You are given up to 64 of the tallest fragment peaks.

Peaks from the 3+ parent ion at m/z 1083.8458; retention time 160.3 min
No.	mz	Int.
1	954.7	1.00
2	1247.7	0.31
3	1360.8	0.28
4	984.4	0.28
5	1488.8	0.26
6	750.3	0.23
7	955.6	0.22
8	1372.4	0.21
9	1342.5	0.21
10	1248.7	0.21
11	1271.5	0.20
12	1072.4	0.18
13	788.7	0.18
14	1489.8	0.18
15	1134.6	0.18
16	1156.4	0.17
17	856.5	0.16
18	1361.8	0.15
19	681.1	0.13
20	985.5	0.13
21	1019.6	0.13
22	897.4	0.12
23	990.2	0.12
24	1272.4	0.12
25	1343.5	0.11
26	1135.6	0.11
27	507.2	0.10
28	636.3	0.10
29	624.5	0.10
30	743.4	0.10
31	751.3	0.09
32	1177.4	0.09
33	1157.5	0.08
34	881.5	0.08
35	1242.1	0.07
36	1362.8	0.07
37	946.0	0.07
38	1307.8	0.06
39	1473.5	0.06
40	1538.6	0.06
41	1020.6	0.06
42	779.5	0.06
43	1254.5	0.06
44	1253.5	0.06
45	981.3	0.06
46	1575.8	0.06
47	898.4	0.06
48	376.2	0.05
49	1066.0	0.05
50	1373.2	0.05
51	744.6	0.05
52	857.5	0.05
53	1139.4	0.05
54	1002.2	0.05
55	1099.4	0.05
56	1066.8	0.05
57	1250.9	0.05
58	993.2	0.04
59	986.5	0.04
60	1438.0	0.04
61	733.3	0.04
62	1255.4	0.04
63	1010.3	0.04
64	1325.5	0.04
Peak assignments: 376.2 [y3], 507.2 [y4], 636.3 [y5], 750.3 [y6], 897.4 [y7], 984.4 [y8], 1099.4 [y9], 1156.4 [y10], 1271.5 [y11], 1342.5 [y12], 1473.5 [y13], 881.5 [y16 2+], 743.4 [b5], 856.5 [b6], 1019.6 [b7], 1134.6 [b8], 1247.7 [b9], 624.5 [b9 2+], 1360.8 [b10], 681.1 [b10 2+], 1488.8 [b11], 1575.8 [b12], 788.7 [b12 2+], 954.7 [b15 2+], 990.2 [b16 2+], 1177.4 [b20 2+], 1307.8 [b22 2+], 1372.4 [b23 2+], 1438.0 [b24 2+], 733.3 [y6-NH3], 1139.4 [y10-NH3], 1253.5 [y11-H2O], 1325.5 [y12-NH3], 751.3 [y6 iso1], 857.5 [b6 iso1], 898.4 [y7 iso1], 985.5 [y8 iso1], 1020.6 [b7 iso1], 1135.6 [b8 iso1], 1157.5 [y10 iso1], 1248.7 [b9 iso1], 1272.4 [y11 iso1], 1343.5 [y12 iso1], 1361.8 [b10 iso1], 1489.8 [b11 iso1]
Match: [+229.1629]-LLASEIYDILQSSNMADGDSFNEMNSR
Assignment confidence: very high
Theoretical neutral mass: 3248.5168 Da; Precursor error: -0.4 ppm; Bonds covered: 19 of 26; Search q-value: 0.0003; Source protein: Armadillo repeat-containing protein 1 (ARMC1, Q9NVT9); Protein positions: 101-127; Residues whose order the peaks leave open: L1-E5, S13-N14, N25-R27

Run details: Species of origin: Homo sapiens. Sample details: fraction: 18. Digestion enzyme: trypsin. Run on Orbitrap Fusion Lumos, fragmented with CID. Fragments were measured at unit resolution, so match them within 0.5 m/z.